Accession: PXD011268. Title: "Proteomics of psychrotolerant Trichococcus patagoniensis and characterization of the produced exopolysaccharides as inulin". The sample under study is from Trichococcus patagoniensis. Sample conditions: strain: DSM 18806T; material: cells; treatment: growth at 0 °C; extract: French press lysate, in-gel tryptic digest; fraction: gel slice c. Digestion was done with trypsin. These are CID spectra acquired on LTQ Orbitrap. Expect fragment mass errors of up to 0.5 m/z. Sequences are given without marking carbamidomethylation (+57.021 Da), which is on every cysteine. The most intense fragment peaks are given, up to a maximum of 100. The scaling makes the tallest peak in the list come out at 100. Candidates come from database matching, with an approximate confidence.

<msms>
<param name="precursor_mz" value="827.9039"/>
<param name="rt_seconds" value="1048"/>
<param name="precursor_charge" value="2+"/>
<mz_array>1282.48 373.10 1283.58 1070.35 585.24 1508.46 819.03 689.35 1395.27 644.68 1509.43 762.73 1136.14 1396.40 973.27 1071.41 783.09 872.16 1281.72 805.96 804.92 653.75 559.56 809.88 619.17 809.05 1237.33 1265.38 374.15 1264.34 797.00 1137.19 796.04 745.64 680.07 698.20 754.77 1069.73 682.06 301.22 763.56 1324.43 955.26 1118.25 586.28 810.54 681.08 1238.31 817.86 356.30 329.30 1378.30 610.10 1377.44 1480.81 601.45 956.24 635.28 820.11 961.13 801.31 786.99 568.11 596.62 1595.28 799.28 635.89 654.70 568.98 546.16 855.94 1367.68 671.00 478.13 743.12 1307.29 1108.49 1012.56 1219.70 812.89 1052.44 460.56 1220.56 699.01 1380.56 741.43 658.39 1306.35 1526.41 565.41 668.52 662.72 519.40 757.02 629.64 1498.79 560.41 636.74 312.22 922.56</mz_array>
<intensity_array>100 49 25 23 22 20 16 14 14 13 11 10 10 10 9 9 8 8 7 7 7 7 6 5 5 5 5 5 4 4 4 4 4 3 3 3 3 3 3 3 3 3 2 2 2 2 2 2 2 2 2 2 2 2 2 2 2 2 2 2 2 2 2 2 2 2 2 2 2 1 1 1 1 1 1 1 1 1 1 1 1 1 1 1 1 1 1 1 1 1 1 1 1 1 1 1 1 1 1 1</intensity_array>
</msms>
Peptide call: RTDPDTGETYTSAIK (almost certain, 99%)
Formula: C69H111N19O28
Error: +5.2 ppm
Matched intensity: 68%
Organism: Trichococcus patagoniensis
Peak labels: b3 = 373.10 | b3 13C = 374.15 | b5 = 585.24 | b5 13C = 586.28 | y6 = 682.06 | b13-H2O²⁺ = 689.35 | y7 = 783.09 | prec-H2O²⁺ = 819.03 | b8 = 872.16 | b9-H2O = 955.26 | b9 = 973.27 | y10 = 1070.35 | y10 13C = 1071.41 | b10-H2O = 1118.25 | b10 = 1136.14 | b10 13C = 1137.19 | b11 = 1237.33 | b11 13C = 1238.31 | y12-H2O = 1264.34 | y12-NH3 = 1265.38 | y12 = 1282.48 | y12 13C = 1283.58 | b12 = 1324.43 | b13-NH3 = 1378.30 | b13 = 1395.27 | b13 13C = 1396.40 | b14 = 1508.46 | b14 13C = 1509.43